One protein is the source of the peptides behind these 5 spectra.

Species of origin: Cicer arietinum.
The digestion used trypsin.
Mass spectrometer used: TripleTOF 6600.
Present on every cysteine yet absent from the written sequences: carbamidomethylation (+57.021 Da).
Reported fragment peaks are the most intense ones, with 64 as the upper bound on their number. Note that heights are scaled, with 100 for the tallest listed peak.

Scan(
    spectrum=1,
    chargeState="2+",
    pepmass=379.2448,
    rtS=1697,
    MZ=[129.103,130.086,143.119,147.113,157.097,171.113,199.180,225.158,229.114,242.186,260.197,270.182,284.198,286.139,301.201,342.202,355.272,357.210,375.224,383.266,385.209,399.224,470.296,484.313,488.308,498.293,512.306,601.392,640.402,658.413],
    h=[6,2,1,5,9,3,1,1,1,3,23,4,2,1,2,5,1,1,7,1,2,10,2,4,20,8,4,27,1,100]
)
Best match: VGLLDIK
Estimated probability: 99%
Peak labels: 129.103: a2+ | 130.086: y1-NH3+ | 143.119: int. GL-CO | 147.113: y1+ | 157.097: b2+ | 171.113: int. GL | 242.186: a3+ | 260.197: y2+ | 270.182: b3+ | 284.198: int. GLL | 301.201: y5++ | 342.202: int. LLD | 355.272: a4+ | 357.210: y3-H2O+ | 375.224: y3+ | 383.266: b4+ | 399.224: int. GLLD | 470.296: y4-H2O+ | 488.308: y4+ | 498.293: b5+ | 601.392: y5+ | 640.402: y6-H2O+ | 658.413: y6+

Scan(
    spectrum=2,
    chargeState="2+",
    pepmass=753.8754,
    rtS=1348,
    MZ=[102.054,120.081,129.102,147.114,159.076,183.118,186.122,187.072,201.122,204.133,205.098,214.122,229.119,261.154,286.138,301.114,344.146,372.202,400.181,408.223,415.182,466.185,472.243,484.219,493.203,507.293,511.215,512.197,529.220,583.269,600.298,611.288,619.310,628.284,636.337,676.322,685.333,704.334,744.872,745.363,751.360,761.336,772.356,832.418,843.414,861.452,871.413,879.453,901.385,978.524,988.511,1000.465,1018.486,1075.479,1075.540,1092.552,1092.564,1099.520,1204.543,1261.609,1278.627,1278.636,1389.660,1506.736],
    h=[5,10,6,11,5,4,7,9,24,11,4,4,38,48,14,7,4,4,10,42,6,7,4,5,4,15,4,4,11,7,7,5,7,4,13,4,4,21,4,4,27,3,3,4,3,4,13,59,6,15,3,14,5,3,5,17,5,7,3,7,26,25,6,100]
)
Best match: VEGENVKDEVFGGK
Estimated probability: 99%
Peak labels: 102.054: imm(E) | 120.081: imm(F) | 129.102: y1-H2O+ | 147.114: y1+ | 159.076: int. EG-CO | 186.122: y2-H2O+ | 187.072: int. EG | 201.122: a2+ | 204.133: y2+ | 205.098: int. FG | 229.119: b2+ | 261.154: y3+ | 286.138: b3+ | 301.114: int. GEN | 344.146: int. DEV | 400.181: int. GENV | 408.223: y4+ | 415.182: b4+ | 507.293: y5+ | 511.215: b5-H2O+ | 512.197: b5-NH3+ | 529.220: b5+ | 600.298: a6+ | 619.310: y6-NH3+ | 628.284: b6+ | 636.337: y6+ | 704.334: y13++ | 744.872: prec-H2O++ | 745.363: prec-NH3++ | 751.360: y7+ | 843.414: a8+ | 861.452: y8-H2O+ | 871.413: b8+ | 879.453: y8+ | 978.524: y9+ | 1000.465: b9+ | 1075.540: y10-NH3+ | 1092.564: y10+ | 1099.520: b10+ | 1261.609: y12-NH3+ | 1278.636: y12+ | 1389.660: y13-H2O+ | 1506.736: prec+

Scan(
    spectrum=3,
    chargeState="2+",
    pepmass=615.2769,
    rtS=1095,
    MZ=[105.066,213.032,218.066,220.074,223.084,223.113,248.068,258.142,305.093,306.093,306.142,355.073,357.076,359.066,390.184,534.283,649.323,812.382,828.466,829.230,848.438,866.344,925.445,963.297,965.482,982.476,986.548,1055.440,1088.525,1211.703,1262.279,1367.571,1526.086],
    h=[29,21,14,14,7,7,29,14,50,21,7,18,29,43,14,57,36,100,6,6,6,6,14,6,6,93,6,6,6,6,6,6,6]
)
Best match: SCGIYDSATQK
Estimated probability: 99%
Peak labels: 220.074: a2+ | 248.068: b2+ | 258.142: y2-NH3+ | 305.093: b3+ | 534.283: y5+ | 649.323: y6+ | 812.382: y7+ | 925.445: y8+ | 982.476: y9+

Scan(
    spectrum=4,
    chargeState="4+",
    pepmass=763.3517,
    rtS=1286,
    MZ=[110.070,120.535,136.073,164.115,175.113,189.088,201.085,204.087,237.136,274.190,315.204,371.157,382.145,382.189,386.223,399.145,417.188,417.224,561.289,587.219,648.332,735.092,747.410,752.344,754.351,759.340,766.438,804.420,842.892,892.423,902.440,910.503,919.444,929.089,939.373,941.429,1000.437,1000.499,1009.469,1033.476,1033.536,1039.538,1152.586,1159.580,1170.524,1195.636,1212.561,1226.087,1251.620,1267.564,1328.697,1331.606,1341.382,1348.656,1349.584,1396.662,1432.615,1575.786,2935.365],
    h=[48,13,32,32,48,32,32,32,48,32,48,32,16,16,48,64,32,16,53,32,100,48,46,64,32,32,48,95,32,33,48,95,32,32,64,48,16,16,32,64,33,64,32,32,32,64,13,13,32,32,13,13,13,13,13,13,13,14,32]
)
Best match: DPADNSHTTTQVVHVYDHNDGVSTGEVR
Estimated probability: 99%
Peak labels: 110.070: imm(H) | 274.190: y2+ | 371.157: a4+ | 399.145: b4+ | 561.289: y5+ | 648.332: y6+ | 747.410: y7+ | 752.344: b14++ | 804.420: y8+ | 842.892: y15++ | 892.423: y16++ | 919.444: y9+ | 939.373: b9+ | 1000.437: b18-H2O++ | 1009.469: b18++ | 1033.476: y10+ | 1226.087: y22++ | 1267.564: b12+ | 1349.584: b13-NH3+ | 2935.365: y27+

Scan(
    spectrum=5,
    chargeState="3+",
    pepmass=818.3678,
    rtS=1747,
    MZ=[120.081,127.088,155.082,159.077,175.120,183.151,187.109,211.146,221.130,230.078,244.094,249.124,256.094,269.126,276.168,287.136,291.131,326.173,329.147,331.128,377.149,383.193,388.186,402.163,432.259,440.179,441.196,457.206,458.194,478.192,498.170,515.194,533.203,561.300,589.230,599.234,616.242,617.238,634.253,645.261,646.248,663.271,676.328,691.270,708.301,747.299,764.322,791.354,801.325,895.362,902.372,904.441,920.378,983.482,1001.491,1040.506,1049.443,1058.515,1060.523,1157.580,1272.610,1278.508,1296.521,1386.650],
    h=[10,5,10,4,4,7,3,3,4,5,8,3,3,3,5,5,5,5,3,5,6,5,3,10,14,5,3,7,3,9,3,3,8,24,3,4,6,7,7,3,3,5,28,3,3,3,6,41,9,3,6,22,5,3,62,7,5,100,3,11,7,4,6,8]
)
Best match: ASDQMTGQTFNDVGPLDDEGVTR
Estimated probability: 99%
Peak labels: 120.081: imm(F) | 127.088: int. GP-CO | 155.082: int. GP | 159.077: b2+ | 175.120: y1+ | 183.151: int. PL-CO | 211.146: int. PL | 221.130: int. TF-CO | 230.078: int. ND | 244.094: int. DQ | 249.124: int. TF | 256.094: b3-H2O+ | 269.126: int. TGQ-H2O | 276.168: y2+ | 287.136: int. TGQ | 326.173: int. PLD | 329.147: int. NDV | 331.128: int. SDQ | 377.149: int. FND | 383.193: int. GPLD | 388.186: int. TGQT | 402.163: b4+ | 432.259: y4+ | 441.196: int. PLDD | 478.192: int. TFND | 515.194: b5-H2O+ | 533.203: b5+ | 561.300: y5+ | 616.242: b6-H2O+ | 634.253: b6+ | 676.328: y6+ | 691.270: b7+ | 791.354: y7+ | 801.325: b8-H2O+ | 902.372: b9-H2O+ | 904.441: y8+ | 920.378: b9+ | 983.482: y9-H2O+ | 1001.491: y9+ | 1040.506: y10-H2O+ | 1049.443: b10-H2O+ | 1058.515: y10+ | 1157.580: y11+ | 1272.610: y12+ | 1278.508: b12-H2O+ | 1296.521: b12+ | 1386.650: y13+

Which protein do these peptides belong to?
Late embryogenesis abundant protein At3g53040-like (LOC101494467, A0A1S2Y0W2).

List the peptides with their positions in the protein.
DPADNSHTTTQVVHVYDHNDGVSTGEVR (58-85), SCGIYDSATQK (92-102), VEGENVKDEVFGGK (216-229), ASDQMTGQTFNDVGPLDDEGVTR (255-277), VGLLDIK (278-284).

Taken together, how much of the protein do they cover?
A total of 83 of 285 residues (29%).